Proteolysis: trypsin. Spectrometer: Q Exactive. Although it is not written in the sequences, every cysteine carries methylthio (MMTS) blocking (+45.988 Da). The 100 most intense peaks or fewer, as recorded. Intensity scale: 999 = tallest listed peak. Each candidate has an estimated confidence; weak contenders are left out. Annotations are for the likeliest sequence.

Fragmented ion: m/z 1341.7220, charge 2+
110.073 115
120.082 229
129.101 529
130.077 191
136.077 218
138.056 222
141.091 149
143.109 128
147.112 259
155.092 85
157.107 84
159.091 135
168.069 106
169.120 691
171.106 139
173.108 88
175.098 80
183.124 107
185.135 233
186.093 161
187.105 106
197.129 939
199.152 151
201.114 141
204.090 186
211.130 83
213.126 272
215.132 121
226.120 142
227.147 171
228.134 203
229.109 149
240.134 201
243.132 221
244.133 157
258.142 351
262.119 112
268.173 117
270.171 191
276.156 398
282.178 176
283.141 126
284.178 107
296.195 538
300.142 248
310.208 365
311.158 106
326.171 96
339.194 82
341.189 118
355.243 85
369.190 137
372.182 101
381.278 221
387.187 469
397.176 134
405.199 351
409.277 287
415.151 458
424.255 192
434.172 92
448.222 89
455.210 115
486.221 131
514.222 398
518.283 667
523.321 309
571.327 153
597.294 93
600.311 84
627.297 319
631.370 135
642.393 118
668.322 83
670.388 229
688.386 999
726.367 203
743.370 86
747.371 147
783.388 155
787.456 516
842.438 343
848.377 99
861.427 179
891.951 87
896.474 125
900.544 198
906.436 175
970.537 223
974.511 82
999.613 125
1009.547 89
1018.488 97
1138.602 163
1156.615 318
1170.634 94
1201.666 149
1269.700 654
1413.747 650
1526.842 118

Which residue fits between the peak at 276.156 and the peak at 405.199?
That is a gap of 129.043, so it matches glutamate (E) (residue mass 129.043).

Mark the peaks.
147.112 y1
276.156 y2
405.199 y3
518.283 y4
631.370 y5
688.386 y6
787.456 y7
900.544 y8
999.613 y9
1201.666 y11
1413.747 y13
1526.842 y14
197.129 b2
296.195 b3
409.277 b4
523.321 b5
670.388 b6
842.438 b8
970.537 b9
1156.615 b10
1269.700 b11
891.951 b16++
129.101 y1-H2O
258.142 y2-H2O
387.187 y3-H2O
1138.602 b10-H2O
642.393 a6
228.134 int IN
243.132 int IE
262.119 int NF
326.171 int IPD
424.255 int PVIN
448.222 int FGDK
571.327 int PVINF
627.297 int PDSDVI
120.082 Imm-F
159.091 Imm-W

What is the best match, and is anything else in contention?
1) VPVINFGDKWIPDSDVIVGIIEEK | near certain

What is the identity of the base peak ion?
You are looking at y6 at m/z 688.386, which corresponds to the last 6 residues (GIIEEK), charge 1+.

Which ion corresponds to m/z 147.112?
m/z 147.112, ion y1, the last residue (K), charge 1+.

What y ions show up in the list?
y1, y2, y3, y4, y5, y6, y7, y8, y9, y11, y13 and y14.

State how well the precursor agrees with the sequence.
m/z (calc) = 1341.7231; error = -0.8 ppm.